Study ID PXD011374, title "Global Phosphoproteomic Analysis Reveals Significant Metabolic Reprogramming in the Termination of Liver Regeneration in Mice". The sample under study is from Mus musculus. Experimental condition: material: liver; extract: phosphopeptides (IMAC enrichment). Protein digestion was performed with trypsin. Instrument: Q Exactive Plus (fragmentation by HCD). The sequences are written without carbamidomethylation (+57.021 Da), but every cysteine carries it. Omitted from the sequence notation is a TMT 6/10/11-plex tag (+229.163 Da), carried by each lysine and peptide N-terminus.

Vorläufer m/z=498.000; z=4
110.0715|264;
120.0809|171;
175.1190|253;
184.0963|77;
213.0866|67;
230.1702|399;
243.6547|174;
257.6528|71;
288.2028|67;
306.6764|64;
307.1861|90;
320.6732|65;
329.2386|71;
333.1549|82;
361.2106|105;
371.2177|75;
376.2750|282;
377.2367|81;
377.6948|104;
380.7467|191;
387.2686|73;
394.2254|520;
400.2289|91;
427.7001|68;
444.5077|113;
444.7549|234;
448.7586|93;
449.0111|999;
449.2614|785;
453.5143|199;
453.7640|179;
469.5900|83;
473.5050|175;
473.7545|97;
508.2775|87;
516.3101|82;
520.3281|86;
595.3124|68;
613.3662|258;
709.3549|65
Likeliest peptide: FHS(+79.97)GNKS(+79.97)PEVLR, probability 0.99
PTMs: phosphorylation on S3 and phosphorylation on S7 | Chemical formula: C76[13C]8H137N21[15N]2O28P2 | Explained intensity: 33% | Bond coverage: 7 of 11 | Organism: Mus musculus | Measured neutral mass: 1987.971 Da | Order taken from the database: S3-S7
Explained peaks: 110.0715 -> imm(H) | 120.0809 -> imm(F) | 175.1190 -> y1 | 230.1702 -> intact tag | 257.6528 -> b2++ | 288.2028 -> y2 | 307.1861 -> y5++ | 320.6732 -> b4-H3PO4++ | 377.2367 -> b1 | 377.6948 -> b5-H3PO4++ | 387.2686 -> y3 | 473.5050 -> parent-H3PO4++++ | 473.7545 -> parent-H3PO4++++ isotope | 516.3101 -> y4 | 520.3281 -> y7-H3PO4++ | 613.3662 -> y5